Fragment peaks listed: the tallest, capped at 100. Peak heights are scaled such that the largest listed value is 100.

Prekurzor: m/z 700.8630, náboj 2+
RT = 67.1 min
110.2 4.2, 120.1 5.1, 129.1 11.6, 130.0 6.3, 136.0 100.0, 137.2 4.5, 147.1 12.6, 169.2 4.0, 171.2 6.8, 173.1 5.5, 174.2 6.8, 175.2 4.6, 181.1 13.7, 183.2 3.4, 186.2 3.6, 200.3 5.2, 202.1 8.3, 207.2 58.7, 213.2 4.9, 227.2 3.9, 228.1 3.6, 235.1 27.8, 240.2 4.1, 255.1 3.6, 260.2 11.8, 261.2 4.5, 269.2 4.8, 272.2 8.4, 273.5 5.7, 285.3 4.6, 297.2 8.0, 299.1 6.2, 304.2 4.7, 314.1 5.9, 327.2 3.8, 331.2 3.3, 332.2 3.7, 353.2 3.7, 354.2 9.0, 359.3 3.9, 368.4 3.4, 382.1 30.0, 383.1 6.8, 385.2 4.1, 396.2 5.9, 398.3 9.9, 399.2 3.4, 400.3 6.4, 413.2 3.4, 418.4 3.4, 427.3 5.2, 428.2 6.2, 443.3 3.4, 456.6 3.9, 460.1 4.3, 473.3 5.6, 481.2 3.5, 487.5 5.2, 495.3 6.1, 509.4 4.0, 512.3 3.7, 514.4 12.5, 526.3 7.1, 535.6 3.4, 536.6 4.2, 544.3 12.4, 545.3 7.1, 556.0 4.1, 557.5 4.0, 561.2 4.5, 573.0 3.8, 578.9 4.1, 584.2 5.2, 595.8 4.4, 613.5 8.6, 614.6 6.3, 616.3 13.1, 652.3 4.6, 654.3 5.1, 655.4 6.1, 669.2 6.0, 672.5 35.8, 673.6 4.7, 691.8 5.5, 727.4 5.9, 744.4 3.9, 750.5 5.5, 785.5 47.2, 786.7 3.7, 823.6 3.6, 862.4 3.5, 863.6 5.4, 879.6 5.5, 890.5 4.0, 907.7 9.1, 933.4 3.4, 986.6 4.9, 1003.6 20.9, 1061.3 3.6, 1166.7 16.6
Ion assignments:
m/z 129.1: y1-H2O
m/z 136.0: imm. Y
m/z 147.1: y1
m/z 207.2: a2
m/z 235.1: b2
m/z 260.2: y2
m/z 359.3: y3
m/z 398.3: b3
m/z 399.2: b3 isotope
m/z 473.3: y4
m/z 544.3: y5
m/z 616.3: b4
m/z 655.4: y6-NH3
m/z 672.5: y6
m/z 673.6: y6 isotope
m/z 785.5: y7
m/z 786.7: y7 isotope
m/z 986.6: y8-NH3
m/z 1003.6: y8
m/z 1166.7: y9
Ranked matches:
1. AYYW(+31.99)IQANVLK (90%)
PTMs: dioxidation on W4 | Observed mass: 1399.711 Da | Residues whose order the peaks leave open: A1-Y2

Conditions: Sample conditions: organism: Salmonella enterica serovar Typhimurium; material: cells; medium: M9CA medium with glucose. Enzyme used for proteolysis: trypsin. The spectra were recorded on Orbitrap Fusion Lumos. Low-resolution MS/MS; allow 0.5 m/z on fragment masses.